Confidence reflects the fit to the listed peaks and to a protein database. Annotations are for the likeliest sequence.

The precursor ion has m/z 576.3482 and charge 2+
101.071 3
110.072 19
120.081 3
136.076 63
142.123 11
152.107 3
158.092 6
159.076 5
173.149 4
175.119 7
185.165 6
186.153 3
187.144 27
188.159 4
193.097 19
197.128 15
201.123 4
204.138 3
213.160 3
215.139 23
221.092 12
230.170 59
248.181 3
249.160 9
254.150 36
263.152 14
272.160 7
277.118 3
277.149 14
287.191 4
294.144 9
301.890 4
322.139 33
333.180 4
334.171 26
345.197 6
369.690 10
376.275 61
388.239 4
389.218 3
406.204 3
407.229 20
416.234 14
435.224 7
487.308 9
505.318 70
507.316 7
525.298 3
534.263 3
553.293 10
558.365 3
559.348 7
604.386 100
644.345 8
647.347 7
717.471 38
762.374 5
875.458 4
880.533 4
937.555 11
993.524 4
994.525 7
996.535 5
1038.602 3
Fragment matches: 136.076 = Imm-Y | 159.076 = int(TG) | 185.165 = int(IV-CO) | 187.144 = a2 | 193.097 = int(GY-CO) | 197.128 = b2-H2O | 213.160 = int(IV) | 215.139 = b2 | 221.092 = int(GY) | 230.170 = cleaved tag | 254.150 = b3-H2O | 272.160 = b3 | 322.139 = int(TGY) | 376.275 = y1 | 407.229 = a4 | 435.224 = b4 | 487.308 = y2-H2O | 505.318 = y2 | 604.386 = y3 | 717.471 = y4 | 880.533 = y5 | 937.555 = y6 | 1038.602 = y7
Top hit: LTGYIVEK(+229.16)
Estimated confidence: very low, 35%
Other contenders: ITGYLVEK(+229.16) (very low, 30%); ITGYIVEK(+229.16) (very low, 30%)
I/L variants: identical fragment masses.
Measured neutral mass: 1150.682 Da

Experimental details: The analysed material came from Mus musculus. Sample details: material: heart; mixed conditions: sexes and strains or genotypes in one TMT set; fraction: 3. Protease: trypsin. Fragmentation by HCD; spectra measured on Q Exactive HF.